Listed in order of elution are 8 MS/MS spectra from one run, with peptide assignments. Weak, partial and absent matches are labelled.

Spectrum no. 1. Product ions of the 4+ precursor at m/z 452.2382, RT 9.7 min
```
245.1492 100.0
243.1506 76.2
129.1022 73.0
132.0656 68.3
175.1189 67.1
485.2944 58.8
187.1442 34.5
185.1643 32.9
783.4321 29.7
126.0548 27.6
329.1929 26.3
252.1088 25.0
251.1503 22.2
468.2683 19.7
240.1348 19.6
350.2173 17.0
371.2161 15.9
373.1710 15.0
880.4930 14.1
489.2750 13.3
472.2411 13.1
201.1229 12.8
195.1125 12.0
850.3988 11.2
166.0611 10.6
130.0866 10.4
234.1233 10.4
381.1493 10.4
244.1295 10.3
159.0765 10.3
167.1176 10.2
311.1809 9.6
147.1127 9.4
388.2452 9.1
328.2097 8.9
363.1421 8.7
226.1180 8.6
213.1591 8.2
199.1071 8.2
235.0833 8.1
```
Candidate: VLHNEQEVEKDPGRR (prob. 90%)
Precursor error: +3.1 ppm
From protein: DNA ligase 3 (Lig3, P97386)
Neutral mass: 1804.924 Da
Peak labels:
```
245.1492 100.0 none
243.1506 76.2 y4^2
129.1022 73.0 none
132.0656 68.3 none
175.1189 67.1 y1
485.2944 58.8 y4
187.1442 34.5 none
185.1643 32.9 a2
783.4321 29.7 none
126.0548 27.6 none
329.1929 26.3 none
252.1088 25.0 none
251.1503 22.2 none
468.2683 19.7 y4-17
240.1348 19.6 none
350.2173 17.0 b3
371.2161 15.9 y3-17
373.1710 15.0 internal-EKD
880.4930 14.1 none
489.2750 13.3 none
472.2411 13.1 internal-VEKD
201.1229 12.8 none
195.1125 12.0 none
850.3988 11.2 b7
166.0611 10.6 none
130.0866 10.4 y3^3
234.1233 10.4 none
381.1493 10.4 internal-HNE
244.1295 10.3 none
159.0765 10.3 none
167.1176 10.2 none
311.1809 9.6 internal-PGR
147.1127 9.4 none
388.2452 9.1 y3
328.2097 8.9 none
363.1421 8.7 internal-HNE-18
226.1180 8.6 none
213.1591 8.2 b2
199.1071 8.2 none
235.0833 8.1 none
```

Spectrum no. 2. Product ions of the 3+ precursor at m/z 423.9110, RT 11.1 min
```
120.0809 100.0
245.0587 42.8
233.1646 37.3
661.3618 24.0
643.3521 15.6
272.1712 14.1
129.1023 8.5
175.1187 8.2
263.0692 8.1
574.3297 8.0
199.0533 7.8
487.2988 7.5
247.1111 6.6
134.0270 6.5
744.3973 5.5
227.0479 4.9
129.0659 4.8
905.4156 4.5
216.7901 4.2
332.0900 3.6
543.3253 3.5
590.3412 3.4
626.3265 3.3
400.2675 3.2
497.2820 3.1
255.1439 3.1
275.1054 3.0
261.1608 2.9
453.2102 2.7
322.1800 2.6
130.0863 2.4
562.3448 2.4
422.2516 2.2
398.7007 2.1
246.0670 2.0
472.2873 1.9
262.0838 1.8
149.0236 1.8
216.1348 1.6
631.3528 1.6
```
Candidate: RPPAPAHASPIR (prob. 80%); alternatively RPPAPAHASIPR (prob. 5%)
Neutral mass: 1268.711 Da
Peak labels, taking the likeliest candidate:
```
120.0809 100.0 none
245.0587 42.8 none
233.1646 37.3 none
661.3618 24.0 none
643.3521 15.6 none
272.1712 14.1 none
129.1023 8.5 none
175.1187 8.2 y1
263.0692 8.1 none
574.3297 8.0 none
199.0533 7.8 none
487.2988 7.5 none
247.1111 6.6 none
134.0270 6.5 none
744.3973 5.5 none
227.0479 4.9 none
129.0659 4.8 none
905.4156 4.5 none
216.7901 4.2 none
332.0900 3.6 none
543.3253 3.5 y5
590.3412 3.4 b6
626.3265 3.3 none
400.2675 3.2 none
497.2820 3.1 none
255.1439 3.1 none
275.1054 3.0 none
261.1608 2.9 none
453.2102 2.7 none
322.1800 2.6 none
130.0863 2.4 none
562.3448 2.4 a6
422.2516 2.2 b4
398.7007 2.1 none
246.0670 2.0 none
472.2873 1.9 y4
262.0838 1.8 none
149.0236 1.8 none
216.1348 1.6 none
631.3528 1.6 none
```

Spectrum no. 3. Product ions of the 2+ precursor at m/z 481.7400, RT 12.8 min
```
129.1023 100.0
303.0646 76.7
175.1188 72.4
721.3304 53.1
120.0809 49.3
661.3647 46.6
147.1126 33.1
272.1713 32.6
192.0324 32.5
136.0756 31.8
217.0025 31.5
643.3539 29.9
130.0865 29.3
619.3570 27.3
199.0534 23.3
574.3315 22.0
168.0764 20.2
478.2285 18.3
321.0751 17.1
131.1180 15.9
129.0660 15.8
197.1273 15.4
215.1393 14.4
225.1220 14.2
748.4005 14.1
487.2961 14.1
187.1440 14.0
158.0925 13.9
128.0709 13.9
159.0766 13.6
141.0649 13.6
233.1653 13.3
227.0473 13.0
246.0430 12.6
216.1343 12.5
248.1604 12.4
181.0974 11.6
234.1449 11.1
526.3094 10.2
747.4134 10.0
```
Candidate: IQSGQC[+58.0055]LR (prob. 70%); alternatively QLWDWSK (prob. 15%)
Neutral mass: 961.465 Da
Peak labels, taking the likeliest candidate:
```
129.1023 100.0 none
303.0646 76.7 none
175.1188 72.4 y1
721.3304 53.1 y6
120.0809 49.3 none
661.3647 46.6 none
147.1126 33.1 none
272.1713 32.6 none
192.0324 32.5 none
136.0756 31.8 none
217.0025 31.5 none
643.3539 29.9 none
130.0865 29.3 none
619.3570 27.3 none
199.0534 23.3 none
574.3315 22.0 none
168.0764 20.2 none
478.2285 18.3 none
321.0751 17.1 none
131.1180 15.9 none
129.0660 15.8 none
197.1273 15.4 none
215.1393 14.4 none
225.1220 14.2 b2-17
748.4005 14.1 none
487.2961 14.1 none
187.1440 14.0 none
158.0925 13.9 y1-17
128.0709 13.9 none
159.0766 13.6 none
141.0649 13.6 none
233.1653 13.3 none
227.0473 13.0 none
246.0430 12.6 none
216.1343 12.5 none
248.1604 12.4 none
181.0974 11.6 none
234.1449 11.1 none
526.3094 10.2 none
747.4134 10.0 none
```

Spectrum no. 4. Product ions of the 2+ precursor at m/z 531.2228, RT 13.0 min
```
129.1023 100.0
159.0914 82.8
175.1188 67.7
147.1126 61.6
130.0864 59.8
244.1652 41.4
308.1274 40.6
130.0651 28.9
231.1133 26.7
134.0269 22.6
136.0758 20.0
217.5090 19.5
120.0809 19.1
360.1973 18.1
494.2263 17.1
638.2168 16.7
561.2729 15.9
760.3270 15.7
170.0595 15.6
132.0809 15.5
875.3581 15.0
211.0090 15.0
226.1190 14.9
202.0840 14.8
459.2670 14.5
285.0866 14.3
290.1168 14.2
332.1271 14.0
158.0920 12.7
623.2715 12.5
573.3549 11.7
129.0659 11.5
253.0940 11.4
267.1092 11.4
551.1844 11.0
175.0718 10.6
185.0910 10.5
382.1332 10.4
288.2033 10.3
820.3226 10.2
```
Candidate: WDHESVC[+58.0055]K (prob. 90%)
From protein: Luc7-like protein 3 (Luc7l3, Q5SUF2)
Neutral mass: 1060.431 Da
Peak labels:
```
129.1023 100.0 y1-18
159.0914 82.8 immonium W
175.1188 67.7 none
147.1126 61.6 y1
130.0864 59.8 y1-17
244.1652 41.4 none
308.1274 40.6 y2
130.0651 28.9 none
231.1133 26.7 none
134.0269 22.6 none
136.0758 20.0 none
217.5090 19.5 none
120.0809 19.1 none
360.1973 18.1 none
494.2263 17.1 y4
638.2168 16.7 none
561.2729 15.9 none
760.3270 15.7 y6
170.0595 15.6 none
132.0809 15.5 none
875.3581 15.0 y7
211.0090 15.0 none
226.1190 14.9 none
202.0840 14.8 none
459.2670 14.5 none
285.0866 14.3 none
290.1168 14.2 y2-18
332.1271 14.0 none
158.0920 12.7 none
623.2715 12.5 y5
573.3549 11.7 none
129.0659 11.5 none
253.0940 11.4 none
267.1092 11.4 none
551.1844 11.0 none
175.0718 10.6 none
185.0910 10.5 none
382.1332 10.4 internal-DHE
288.2033 10.3 none
820.3226 10.2 none
```

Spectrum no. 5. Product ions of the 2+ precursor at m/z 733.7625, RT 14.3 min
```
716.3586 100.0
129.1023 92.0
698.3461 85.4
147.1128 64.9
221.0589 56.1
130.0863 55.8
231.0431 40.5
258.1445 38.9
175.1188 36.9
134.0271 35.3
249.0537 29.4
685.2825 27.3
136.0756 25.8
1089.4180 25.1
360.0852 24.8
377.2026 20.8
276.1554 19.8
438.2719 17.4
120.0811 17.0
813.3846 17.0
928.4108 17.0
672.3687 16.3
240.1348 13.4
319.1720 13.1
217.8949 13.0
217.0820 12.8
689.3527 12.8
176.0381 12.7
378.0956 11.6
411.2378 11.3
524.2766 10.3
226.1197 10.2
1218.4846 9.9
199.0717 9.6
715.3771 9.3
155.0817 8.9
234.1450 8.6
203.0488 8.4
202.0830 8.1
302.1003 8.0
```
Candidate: C[+58.0055]SEC[+58.0055]DKC[+58.0055]FTEK (prob. 90%)
Neutral mass: 1465.510 Da
Peak labels:
```
716.3586 100.0 none
129.1023 92.0 y1-18
698.3461 85.4 none
147.1128 64.9 y1
221.0589 56.1 a2
130.0863 55.8 y1-17
231.0431 40.5 b2-18
258.1445 38.9 y2-18
175.1188 36.9 none
134.0271 35.3 a1
249.0537 29.4 b2
685.2825 27.3 y5
136.0756 25.8 none
1089.4180 25.1 y8
360.0852 24.8 b3-18
377.2026 20.8 y3
276.1554 19.8 y2
438.2719 17.4 none
120.0811 17.0 immonium F
813.3846 17.0 y6
928.4108 17.0 y7
672.3687 16.3 none
240.1348 13.4 none
319.1720 13.1 none
217.8949 13.0 none
217.0820 12.8 internal-SE
689.3527 12.8 none
176.0381 12.7 none
378.0956 11.6 b3
411.2378 11.3 none
524.2766 10.3 y4
226.1197 10.2 none
1218.4846 9.9 y9
199.0717 9.6 internal-SE-18
715.3771 9.3 none
155.0817 8.9 none
234.1450 8.6 none
203.0488 8.4 none
202.0830 8.1 none
302.1003 8.0 none
```

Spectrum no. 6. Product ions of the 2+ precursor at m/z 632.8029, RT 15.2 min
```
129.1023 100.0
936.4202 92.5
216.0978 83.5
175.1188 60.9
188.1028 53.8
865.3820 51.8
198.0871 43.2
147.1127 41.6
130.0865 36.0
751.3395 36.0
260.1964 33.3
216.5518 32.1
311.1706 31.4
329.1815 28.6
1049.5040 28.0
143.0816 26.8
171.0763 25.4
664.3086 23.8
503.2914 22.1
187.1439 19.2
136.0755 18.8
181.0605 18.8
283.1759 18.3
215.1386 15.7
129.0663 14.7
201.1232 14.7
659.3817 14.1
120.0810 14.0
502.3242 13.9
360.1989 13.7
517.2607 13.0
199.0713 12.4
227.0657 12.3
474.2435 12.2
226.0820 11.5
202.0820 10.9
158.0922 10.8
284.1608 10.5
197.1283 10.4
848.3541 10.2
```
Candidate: NTLANSC[+58.0055]GTGIR (prob. 90%)
Neutral mass: 1263.591 Da
Peak labels:
```
129.1023 100.0 none
936.4202 92.5 y9
216.0978 83.5 b2
175.1188 60.9 y1
188.1028 53.8 a2
865.3820 51.8 y8
198.0871 43.2 b2-18
147.1127 41.6 none
130.0865 36.0 none
751.3395 36.0 y7
260.1964 33.3 none
216.5518 32.1 none
311.1706 31.4 b3-18
329.1815 28.6 b3
1049.5040 28.0 y10
143.0816 26.8 none
171.0763 25.4 none
664.3086 23.8 y6
503.2914 22.1 y5
187.1439 19.2 internal-TL-28
136.0755 18.8 none
181.0605 18.8 none
283.1759 18.3 none
215.1386 15.7 internal-TL
129.0663 14.7 none
201.1232 14.7 none
659.3817 14.1 none
120.0810 14.0 none
502.3242 13.9 none
360.1989 13.7 none
517.2607 13.0 none
199.0713 12.4 b2-17
227.0657 12.3 none
474.2435 12.2 none
226.0820 11.5 none
202.0820 10.9 internal-NS
158.0922 10.8 y1-17
284.1608 10.5 none
197.1283 10.4 internal-TL-18
848.3541 10.2 y8-17
```

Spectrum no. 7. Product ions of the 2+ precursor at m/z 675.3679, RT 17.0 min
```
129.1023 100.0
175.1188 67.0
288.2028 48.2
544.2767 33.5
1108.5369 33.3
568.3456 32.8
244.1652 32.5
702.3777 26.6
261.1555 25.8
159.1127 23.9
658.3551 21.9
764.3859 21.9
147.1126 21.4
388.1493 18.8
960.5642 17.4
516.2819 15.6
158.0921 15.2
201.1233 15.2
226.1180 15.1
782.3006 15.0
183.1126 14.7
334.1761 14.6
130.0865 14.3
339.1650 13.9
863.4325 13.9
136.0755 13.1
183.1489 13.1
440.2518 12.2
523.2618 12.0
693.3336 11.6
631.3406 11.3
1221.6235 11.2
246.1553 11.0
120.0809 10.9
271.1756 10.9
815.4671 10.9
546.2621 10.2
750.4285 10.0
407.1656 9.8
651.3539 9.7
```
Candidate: KLSSAVAFGGGEAR (prob. 90%)
Precursor error: +8.4 ppm
From protein: Nibrin (Nbn, Q9R207)
Neutral mass: 1348.721 Da
Peak labels:
```
129.1023 100.0 none
175.1188 67.0 y1
288.2028 48.2 none
544.2767 33.5 b12-17^2
1108.5369 33.3 y12
568.3456 32.8 b6-18
244.1652 32.5 none
702.3777 26.6 none
261.1555 25.8 none
159.1127 23.9 none
658.3551 21.9 none
764.3859 21.9 none
147.1126 21.4 none
388.1493 18.8 none
960.5642 17.4 none
516.2819 15.6 none
158.0921 15.2 y1-17
201.1233 15.2 none
226.1180 15.1 none
782.3006 15.0 none
183.1126 14.7 none
334.1761 14.6 none
130.0865 14.3 none
339.1650 13.9 none
863.4325 13.9 y9
136.0755 13.1 none
183.1489 13.1 none
440.2518 12.2 none
523.2618 12.0 none
693.3336 11.6 y7
631.3406 11.3 none
1221.6235 11.2 y13
246.1553 11.0 y2
120.0809 10.9 immonium F
271.1756 10.9 none
815.4671 10.9 none
546.2621 10.2 y6
750.4285 10.0 none
407.1656 9.8 none
651.3539 9.7 none
```

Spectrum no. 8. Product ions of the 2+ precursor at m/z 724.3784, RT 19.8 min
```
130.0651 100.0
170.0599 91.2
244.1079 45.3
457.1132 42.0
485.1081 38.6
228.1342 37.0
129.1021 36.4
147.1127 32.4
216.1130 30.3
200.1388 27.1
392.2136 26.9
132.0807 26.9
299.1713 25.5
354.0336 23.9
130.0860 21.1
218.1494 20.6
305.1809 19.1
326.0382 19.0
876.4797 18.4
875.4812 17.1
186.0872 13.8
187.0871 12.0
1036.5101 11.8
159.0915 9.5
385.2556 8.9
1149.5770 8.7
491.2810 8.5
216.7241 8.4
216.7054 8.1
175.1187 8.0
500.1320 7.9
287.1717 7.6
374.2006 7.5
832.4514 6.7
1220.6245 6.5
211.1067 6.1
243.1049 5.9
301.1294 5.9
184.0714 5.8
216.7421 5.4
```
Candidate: NLALC[+58.0055]PANHAPLR (prob. 90%)
From protein: Catenin beta-1 (Ctnnb1, Q02248)
Neutral mass: 1446.742 Da
Peak labels:
```
130.0651 100.0 none
170.0599 91.2 none
244.1079 45.3 none
457.1132 42.0 none
485.1081 38.6 none
228.1342 37.0 b2
129.1021 36.4 none
147.1127 32.4 none
216.1130 30.3 none
200.1388 27.1 a2
392.2136 26.9 none
132.0807 26.9 none
299.1713 25.5 b3
354.0336 23.9 none
130.0860 21.1 none
218.1494 20.6 none
305.1809 19.1 none
326.0382 19.0 none
876.4797 18.4 y8 iso1
875.4812 17.1 y8
186.0872 13.8 none
187.0871 12.0 none
1036.5101 11.8 y9
159.0915 9.5 none
385.2556 8.9 y3
1149.5770 8.7 y10
491.2810 8.5 none
216.7241 8.4 none
216.7054 8.1 none
175.1187 8.0 y1
500.1320 7.9 none
287.1717 7.6 none
374.2006 7.5 none
832.4514 6.7 none
1220.6245 6.5 y11
211.1067 6.1 b2-17
243.1049 5.9 none
301.1294 5.9 none
184.0714 5.8 none
216.7421 5.4 none
```

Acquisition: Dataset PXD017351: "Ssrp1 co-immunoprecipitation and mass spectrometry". Taxonomy: Mus musculus. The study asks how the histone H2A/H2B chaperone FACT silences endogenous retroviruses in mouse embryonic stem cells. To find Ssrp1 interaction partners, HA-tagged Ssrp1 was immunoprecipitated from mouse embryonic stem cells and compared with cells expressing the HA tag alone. Anti-HA magnetic bead immunoprecipitation from cell lysates, SDS elution, SDS-PAGE, digestion and labelling; EASY-nLC 1200 coupled to Q Exactive HF-X; searched with Proteome Discoverer 2.2. Experimental condition: strain: E14 embryonic stem cells; material: cells; treatment: control: 3HA tag only (empty pCAG-3HA); extract: anti-HA immunoprecipitation. Proteins were cut into peptides with trypsin. Fragmented by HCD.